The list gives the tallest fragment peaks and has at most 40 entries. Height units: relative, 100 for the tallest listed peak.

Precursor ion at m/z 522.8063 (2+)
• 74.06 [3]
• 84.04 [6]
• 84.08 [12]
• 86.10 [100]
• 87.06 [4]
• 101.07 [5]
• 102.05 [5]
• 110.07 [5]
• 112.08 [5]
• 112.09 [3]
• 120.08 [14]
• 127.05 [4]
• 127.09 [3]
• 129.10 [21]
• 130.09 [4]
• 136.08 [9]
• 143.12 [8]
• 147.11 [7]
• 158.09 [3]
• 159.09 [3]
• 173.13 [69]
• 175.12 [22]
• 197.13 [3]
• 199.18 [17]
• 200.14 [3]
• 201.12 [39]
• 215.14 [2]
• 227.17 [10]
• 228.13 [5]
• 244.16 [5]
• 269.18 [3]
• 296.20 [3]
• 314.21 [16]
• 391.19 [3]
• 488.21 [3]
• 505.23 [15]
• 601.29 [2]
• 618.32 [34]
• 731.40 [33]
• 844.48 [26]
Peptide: SIILINTDR
Confidence: secure
Next best: none
Elemental formula: C45H81N13O15
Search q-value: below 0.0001
Protein: Protein translocase subunit SecA (secA, A0T0G5)
Position in protein: 819-827
Observed mass: 1043.598 Da
Identified fragments:
86.10,imm(L/I)
173.13,a(2)
201.12,b(2)
618.32,y(5)
731.40,y(6)
844.48,y(7)
175.12,y(1)
199.18,II-CO internal
314.21,b(3)
505.23,y(4)
227.17,II internal
228.13,IN internal
87.06,imm(N)
74.06,imm(T)
488.21,y(4)-NH3
158.09,y(1)-NH3
391.19,y(3)
200.14,IN-CO internal
296.20,b(3)-H2O
112.09,imm(R-NH3)
601.29,y(5)-NH3

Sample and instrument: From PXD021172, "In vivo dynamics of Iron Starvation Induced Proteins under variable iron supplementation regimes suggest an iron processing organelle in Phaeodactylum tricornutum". Species of origin: Phaeodactylum tricornutum. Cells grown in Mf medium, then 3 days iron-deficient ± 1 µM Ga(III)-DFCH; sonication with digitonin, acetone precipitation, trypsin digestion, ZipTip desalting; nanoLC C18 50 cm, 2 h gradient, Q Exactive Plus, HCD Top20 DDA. The sample: material: cells. Proteins were subjected to digestion with trypsin. Acquisition instrument: Q Exactive Plus.